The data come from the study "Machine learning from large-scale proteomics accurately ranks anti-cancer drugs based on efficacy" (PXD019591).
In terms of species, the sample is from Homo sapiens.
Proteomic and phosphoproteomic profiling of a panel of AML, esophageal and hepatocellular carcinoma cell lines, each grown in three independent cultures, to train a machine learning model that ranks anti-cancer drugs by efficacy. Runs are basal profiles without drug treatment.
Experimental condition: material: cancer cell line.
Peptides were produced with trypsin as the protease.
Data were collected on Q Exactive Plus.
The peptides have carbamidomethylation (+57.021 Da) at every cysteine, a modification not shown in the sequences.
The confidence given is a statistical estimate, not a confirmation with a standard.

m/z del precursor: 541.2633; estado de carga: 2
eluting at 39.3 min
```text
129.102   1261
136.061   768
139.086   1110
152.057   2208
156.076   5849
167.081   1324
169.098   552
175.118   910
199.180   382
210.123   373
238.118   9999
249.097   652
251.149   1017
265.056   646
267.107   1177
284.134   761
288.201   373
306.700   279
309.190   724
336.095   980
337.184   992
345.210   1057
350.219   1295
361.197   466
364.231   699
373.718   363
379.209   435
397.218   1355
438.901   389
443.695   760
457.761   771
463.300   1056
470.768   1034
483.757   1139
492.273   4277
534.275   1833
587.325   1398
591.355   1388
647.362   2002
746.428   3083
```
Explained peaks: y1+ = 156.076, y2+ = 284.134, y3+ = 397.218, y4+ = 534.275, y5+ = 647.362, y6+ = 746.428, y6++ = 373.718, y8++ = 457.761, b2+ = 265.056, b3+ = 336.095, y2-NH3+ = 267.107, y3-H2O+ = 379.209, b2-H3PO4+ = 167.081, b3-H3PO4+ = 238.118, b4-H3PO4+ = 337.184, b6-H3PO4+ = 587.325, parent-H3PO4++ = 492.273, int PA = 169.098, int LH = 251.149, int VLH = 350.219, int LHL = 364.231, int VLHL = 463.300
Call: S(ph)PAVLHLQH - 99%
Calculated monoisotopic mass: 1080.5117 Da | Intensity explained: 73% | Bonds covered: 8 of 8 | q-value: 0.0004 | Species: Homo sapiens | Measured neutral mass: 1080.512 Da